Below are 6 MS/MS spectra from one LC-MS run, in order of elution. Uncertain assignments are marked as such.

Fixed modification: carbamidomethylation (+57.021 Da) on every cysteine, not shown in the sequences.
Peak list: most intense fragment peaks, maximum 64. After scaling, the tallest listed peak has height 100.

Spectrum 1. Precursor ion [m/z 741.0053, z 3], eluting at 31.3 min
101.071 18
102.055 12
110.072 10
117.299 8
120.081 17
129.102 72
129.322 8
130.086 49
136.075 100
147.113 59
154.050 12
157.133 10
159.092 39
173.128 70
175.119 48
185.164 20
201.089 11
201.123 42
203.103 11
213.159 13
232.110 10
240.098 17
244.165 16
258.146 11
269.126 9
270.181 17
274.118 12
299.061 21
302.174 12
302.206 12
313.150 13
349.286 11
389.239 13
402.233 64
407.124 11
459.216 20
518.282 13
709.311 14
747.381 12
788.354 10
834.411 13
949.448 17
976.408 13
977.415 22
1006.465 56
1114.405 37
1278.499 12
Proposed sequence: TTQQLASSYSM[Oxidation]GDSTQELEK picked at isotope +1
Match confidence: fairly high
Peak assignments: 101.071 (immonium Q), 102.055 (immonium E), 129.102 (y1-H2O), 130.086 (y1-NH3), 136.075 (immonium Y), 147.113 (y1), 203.103 (b2), 258.146 (y2-H2O), 313.150 (b3-H2O), 389.239 (y3), 407.124 (int(SM[Oxidation]GD)), 459.216 (b4), 518.282 (y4), 747.381 (y6), 834.411 (y7), 949.448 (y8), 1006.465 (y9)

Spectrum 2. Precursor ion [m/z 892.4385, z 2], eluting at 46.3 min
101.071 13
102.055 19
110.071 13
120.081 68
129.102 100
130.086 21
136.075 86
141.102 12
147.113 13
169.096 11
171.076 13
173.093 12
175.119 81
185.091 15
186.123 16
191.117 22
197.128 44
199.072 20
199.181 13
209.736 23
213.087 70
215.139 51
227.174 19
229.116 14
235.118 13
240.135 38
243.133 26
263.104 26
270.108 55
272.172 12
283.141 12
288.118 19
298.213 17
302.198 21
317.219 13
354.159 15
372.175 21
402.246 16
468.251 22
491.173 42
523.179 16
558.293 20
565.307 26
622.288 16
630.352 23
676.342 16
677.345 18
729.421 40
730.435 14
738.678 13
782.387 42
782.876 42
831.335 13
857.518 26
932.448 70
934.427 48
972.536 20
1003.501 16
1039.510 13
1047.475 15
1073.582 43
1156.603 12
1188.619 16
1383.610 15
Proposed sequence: FAPDYDTDKVEVLNR picked at isotope +2
Match confidence: high
Peak assignments: 102.055 (immonium E), 120.081 (immonium F), 136.075 (immonium Y), 175.119 (y1), 191.117 (a2), 402.246 (y3), 491.173 (int(PDYD)), 630.352 (y5), 676.342 (y11 2+), 729.421 (y6), 782.387 (y13 2+), 857.518 (y7), 972.536 (y8), 1073.582 (y9), 1188.619 (y10)

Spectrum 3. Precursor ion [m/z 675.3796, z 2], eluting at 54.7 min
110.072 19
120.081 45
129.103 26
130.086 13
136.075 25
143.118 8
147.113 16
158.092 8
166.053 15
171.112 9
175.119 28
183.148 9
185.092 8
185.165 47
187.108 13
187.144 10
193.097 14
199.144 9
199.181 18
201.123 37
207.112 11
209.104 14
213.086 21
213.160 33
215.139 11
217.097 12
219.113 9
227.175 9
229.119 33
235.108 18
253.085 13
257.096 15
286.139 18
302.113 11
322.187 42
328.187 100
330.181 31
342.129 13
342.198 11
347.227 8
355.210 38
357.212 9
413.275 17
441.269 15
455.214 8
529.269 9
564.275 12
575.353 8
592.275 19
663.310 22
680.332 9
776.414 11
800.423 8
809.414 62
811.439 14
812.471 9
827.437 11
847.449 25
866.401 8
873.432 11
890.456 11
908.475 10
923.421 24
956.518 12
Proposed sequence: VLDLVPDEIHAK picked at isotope +1
Match confidence: high
Peak assignments: 110.072 (immonium H), 129.103 (y1-H2O), 130.086 (y1-NH3), 147.113 (y1), 185.165 (a2), 201.123 (y2-NH3), 213.160 (b2), 322.187 (int(IHA)), 328.187 (b3), 342.129 (int(PDE)), 355.210 (y3), 413.275 (a4), 441.269 (b4), 455.214 (int(PDEI)), 592.275 (int(PDEIH)), 663.310 (int(PDEIHA)), 809.414 (y7), 908.475 (y8)

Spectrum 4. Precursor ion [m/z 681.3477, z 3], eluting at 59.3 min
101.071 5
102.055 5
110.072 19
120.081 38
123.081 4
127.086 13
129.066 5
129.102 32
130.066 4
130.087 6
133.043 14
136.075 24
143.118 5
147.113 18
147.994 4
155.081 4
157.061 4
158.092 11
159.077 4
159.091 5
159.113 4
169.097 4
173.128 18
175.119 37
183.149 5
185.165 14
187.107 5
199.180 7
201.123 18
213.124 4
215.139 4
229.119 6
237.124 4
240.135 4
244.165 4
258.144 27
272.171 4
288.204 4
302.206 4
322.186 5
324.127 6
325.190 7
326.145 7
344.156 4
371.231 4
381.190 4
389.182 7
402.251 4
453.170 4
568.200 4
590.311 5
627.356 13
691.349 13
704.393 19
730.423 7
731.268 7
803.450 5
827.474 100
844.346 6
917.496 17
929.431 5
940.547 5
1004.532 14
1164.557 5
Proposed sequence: SGLLYDEGEHIPGSAAVVAR picked at isotope +1
Match confidence: medium
Peak assignments: 102.055 (immonium E), 110.072 (immonium H), 136.075 (immonium Y), 158.092 (y1-NH3), 175.119 (y1), 240.135 (b3-H2O), 258.144 (b3), 371.231 (b4), 453.170 (int(EGEH)), 730.423 (y8), 827.474 (y9), 940.547 (y10)

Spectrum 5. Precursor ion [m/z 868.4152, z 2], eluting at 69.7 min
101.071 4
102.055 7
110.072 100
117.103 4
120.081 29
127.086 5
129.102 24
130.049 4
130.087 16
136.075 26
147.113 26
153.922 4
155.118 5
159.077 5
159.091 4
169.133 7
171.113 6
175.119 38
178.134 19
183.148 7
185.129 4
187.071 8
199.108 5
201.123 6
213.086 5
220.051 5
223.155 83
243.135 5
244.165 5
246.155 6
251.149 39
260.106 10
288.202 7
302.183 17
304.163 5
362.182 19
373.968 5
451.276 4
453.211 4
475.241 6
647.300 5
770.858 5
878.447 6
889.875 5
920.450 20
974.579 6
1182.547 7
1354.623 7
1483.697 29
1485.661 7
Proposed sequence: HIETAFDNAVAQFDR picked at isotope +2
Match confidence: medium
Peak assignments: 101.071 (immonium Q), 102.055 (immonium E), 110.072 (immonium H), 120.081 (immonium F), 171.113 (int(AV)), 175.119 (y1), 223.155 (a2), 243.135 (int(IE)), 251.149 (b2), 362.182 (b3-H2O), 920.450 (y8), 1182.547 (y10), 1354.623 (y12), 1483.697 (y13)

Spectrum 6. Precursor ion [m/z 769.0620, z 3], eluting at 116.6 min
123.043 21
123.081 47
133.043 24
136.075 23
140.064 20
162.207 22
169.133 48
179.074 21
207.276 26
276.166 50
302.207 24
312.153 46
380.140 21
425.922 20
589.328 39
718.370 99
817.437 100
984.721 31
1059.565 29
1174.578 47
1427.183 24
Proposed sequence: LLM[Oxidation]AVGTACPVDELVEIAETR picked at isotope +2
Match confidence: fairly high
Peak assignments: 133.043 (immonium C(cam)), 276.166 (y2), 312.153 (int(PVD)), 589.328 (y5), 718.370 (y6), 817.437 (y7), 1059.565 (y9)

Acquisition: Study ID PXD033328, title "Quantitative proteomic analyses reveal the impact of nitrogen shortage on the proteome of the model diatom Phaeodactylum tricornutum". The specimen is from Phaeodactylum tricornutum. Experimental condition: strain: Pt1 CCMP2561; material: cells; time: 7 days. The protease here was trypsin. How were the spectra acquired? On Q Exactive HF, using HCD.